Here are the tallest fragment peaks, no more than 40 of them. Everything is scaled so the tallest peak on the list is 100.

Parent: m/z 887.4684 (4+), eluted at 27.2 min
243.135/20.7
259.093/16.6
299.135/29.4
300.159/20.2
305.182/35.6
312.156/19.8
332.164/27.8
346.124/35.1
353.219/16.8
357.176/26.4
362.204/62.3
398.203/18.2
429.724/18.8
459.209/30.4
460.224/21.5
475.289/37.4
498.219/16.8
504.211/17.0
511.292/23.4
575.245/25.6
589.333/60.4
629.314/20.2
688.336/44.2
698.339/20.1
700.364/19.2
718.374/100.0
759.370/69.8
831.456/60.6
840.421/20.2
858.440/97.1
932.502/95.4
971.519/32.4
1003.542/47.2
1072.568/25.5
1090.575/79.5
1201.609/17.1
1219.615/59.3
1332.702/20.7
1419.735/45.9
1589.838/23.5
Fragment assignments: 243.135: internal EI, 259.093: internal EE, 305.182: y3, 332.164: b3, 346.124: internal SEE, 357.176: internal LQD, 362.204: y4, 459.209: internal ISEE, 460.224: b4, 475.289: y5, 504.211: internal M(ox)LQD, 575.245: b5, 589.333: y6, 688.336: b6, 700.364: y7-H2O, 718.374: y7, 759.370: b7, 831.456: y8, 840.421: b8-H2O, 858.440: b8, 932.502: y9, 971.519: b9, 1003.542: y10, 1072.568: b10, 1090.575: y11, 1201.609: y12-H2O, 1219.615: y12, 1332.702: y13, 1419.735: y14, 1589.838: y16
Top hit: AM(ox)LQDIAVLTGGTVISEEIGLSLESATLENLGSAK
Est. probability: 99%
Lower-ranked matches: none in contention
Modified residues: oxidation on M2
Molecular formula: C152H260N38O56S
Calculated mass: 3545.8386 Da
Precursor error: +1.7 ppm
Share of listed intensity explained: 86%
Measured neutral mass: 3545.844 Da
Order not fixed by the main ion series: A1-L3, G11-I19, G20-L21, S33-K35

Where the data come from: Proteins were cut into peptides with trypsin. The peptide ions were fragmented by HCD; the mass spectrometer was Q Exactive.